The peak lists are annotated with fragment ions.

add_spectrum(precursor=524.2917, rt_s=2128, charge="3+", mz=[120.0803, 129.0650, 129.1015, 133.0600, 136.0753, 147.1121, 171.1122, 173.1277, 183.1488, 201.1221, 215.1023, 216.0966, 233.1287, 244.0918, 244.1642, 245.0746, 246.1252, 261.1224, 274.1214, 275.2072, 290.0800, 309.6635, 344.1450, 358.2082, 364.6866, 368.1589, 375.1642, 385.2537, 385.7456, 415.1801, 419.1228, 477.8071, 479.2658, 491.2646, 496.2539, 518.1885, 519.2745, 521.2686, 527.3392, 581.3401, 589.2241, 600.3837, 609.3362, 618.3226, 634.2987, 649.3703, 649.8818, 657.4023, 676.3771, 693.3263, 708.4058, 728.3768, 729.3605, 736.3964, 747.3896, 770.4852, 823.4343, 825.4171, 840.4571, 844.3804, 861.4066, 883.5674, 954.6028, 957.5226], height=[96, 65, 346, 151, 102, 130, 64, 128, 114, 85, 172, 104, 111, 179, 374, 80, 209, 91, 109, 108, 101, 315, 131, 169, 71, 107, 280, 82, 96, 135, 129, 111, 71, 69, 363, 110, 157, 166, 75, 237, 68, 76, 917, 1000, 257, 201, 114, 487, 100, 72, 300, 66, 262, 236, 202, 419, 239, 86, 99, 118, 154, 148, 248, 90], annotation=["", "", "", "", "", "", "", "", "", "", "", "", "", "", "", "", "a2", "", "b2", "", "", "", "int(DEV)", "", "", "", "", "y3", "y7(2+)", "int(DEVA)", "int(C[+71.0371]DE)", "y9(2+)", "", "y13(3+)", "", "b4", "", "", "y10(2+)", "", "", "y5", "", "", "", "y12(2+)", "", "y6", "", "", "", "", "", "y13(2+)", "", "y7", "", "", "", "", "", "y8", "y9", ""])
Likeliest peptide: VC[+71.0371]DEVAIIGSKPLR (0.90)
Elemental formula: C68H119N19O21S | Theoretical neutral mass: 1569.8549 Da | Intensity explained: 26% | Bonds covered: 9 of 13 | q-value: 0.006 | Species: Caenorhabditis elegans | Precursor neutral mass: 1569.853 Da | Stretches of unproven order: D3-E4, S10-K11, P12-R14

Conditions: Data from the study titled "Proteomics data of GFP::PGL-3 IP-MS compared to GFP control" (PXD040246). The sample material stems from Caenorhabditis elegans. Sample conditions: material: embryos; treatment: heat stress (26 °C); extract: GFP-Trap immunoprecipitation. Protease: trypsin. Fragment spectra were generated by HCD and measured on Orbitrap Exploris 480.